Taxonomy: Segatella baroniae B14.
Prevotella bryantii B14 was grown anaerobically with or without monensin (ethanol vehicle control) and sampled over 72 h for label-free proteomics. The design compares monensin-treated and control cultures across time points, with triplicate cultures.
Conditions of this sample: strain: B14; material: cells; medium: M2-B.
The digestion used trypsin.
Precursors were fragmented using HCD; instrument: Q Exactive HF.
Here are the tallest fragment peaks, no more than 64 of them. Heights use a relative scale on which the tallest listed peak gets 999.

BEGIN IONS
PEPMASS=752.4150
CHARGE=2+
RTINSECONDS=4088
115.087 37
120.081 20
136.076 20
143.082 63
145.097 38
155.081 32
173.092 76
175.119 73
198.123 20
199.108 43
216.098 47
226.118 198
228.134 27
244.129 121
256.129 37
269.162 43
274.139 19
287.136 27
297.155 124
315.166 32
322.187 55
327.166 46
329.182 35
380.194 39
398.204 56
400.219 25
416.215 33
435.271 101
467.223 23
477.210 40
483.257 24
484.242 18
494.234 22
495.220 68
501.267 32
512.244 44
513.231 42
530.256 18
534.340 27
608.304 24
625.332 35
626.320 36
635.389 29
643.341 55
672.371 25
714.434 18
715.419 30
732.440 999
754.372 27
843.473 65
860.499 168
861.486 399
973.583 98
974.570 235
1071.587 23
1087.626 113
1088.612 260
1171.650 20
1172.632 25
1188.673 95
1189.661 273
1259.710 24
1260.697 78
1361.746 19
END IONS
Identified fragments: 175.119 [y1 +R], 322.187 [y2 +F], 435.271 [y3 +L], 534.340 [y4 +V], 635.389 [y5 +T], 732.440 [y6 +P], 861.486 [y7 +Q[Deamidated]], 974.570 [y8 +L], 1088.612 [y9 +N], 1189.661 [y10 +T], 1260.697 [y11 +A], 1361.746 [y12 +T], 143.082 [b2 +AA], 244.129 [b3 +T], 315.166 [b4 +A], 416.215 [b5 +T], 530.256 [b6 +N], 643.341 [b7 +L], 714.434 [y6-H2O], 715.419 [y6-NH3], 843.473 [y7-H2O], 1071.587 [y9-NH3], 1171.650 [y10-H2O], 1172.632 [y10-NH3], 672.371 [y12-H2O++], 226.118 [b3-H2O], 297.155 [b4-H2O], 398.204 [b5-H2O], 512.244 [b6-H2O], 513.231 [b6-NH3], 625.332 [b7-H2O], 626.320 [b7-NH3], 754.372 [b8-H2O], 115.087 [a2], 145.097 [int. AT-CO], 155.081 [int. AT-H2O], 173.092 [int. AT], 199.108 [int. PT], 216.098 [int. TN], 228.134 [int. NL], 256.129 [int. TAT-H2O], 274.139 [int. TAT], 287.136 [int. ATN], 329.182 [int. TNL], 400.219 [int. ATNL], 120.081 [imm(F)]
Likeliest peptide: AATATNLQ[Deamidated]PTVLFR
How sure: very strong, 99%
Modified residues: deamidation on Q8 | Formula: C67H110N18O21 | Theoretical neutral mass: 1502.8093 Da | Explained intensity: 82% | Backbone bonds with an ion: 12 of 13 | Protein: Putative immunoreactive 43 kDa antigen PG32 (PBR_2501, D8DZE1) | Position in protein: 266-279 | Precursor neutral mass: 1502.815 Da